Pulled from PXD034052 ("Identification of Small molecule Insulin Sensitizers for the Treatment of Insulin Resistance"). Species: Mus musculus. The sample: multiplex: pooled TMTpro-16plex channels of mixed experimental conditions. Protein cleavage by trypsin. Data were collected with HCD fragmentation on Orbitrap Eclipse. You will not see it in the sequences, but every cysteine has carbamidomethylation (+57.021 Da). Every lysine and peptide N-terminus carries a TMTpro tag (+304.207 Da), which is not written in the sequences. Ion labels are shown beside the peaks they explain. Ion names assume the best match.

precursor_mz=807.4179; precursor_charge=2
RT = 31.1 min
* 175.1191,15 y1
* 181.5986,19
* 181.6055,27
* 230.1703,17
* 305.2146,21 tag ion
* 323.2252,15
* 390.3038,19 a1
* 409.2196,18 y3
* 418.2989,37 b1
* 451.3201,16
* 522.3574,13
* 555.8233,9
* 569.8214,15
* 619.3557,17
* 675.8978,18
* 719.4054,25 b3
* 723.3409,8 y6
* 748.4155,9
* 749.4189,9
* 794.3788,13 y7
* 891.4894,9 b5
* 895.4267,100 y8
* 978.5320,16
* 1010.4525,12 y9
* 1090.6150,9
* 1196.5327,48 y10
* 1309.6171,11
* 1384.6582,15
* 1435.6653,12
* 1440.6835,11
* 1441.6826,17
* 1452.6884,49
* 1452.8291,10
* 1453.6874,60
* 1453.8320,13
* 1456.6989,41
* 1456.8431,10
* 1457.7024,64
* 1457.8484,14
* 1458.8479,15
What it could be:
1. IWDTAGQESFR (high)
Chemical formula: C66[13C]7H109N17[15N]2O22
Calculated monoisotopic mass: 1612.8170 Da
Precursor mass error: +2.6 ppm
Explained intensity: 37%
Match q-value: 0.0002
Precursor neutral mass: 1612.821 Da
Order taken from the database: G6-E8, S9-F10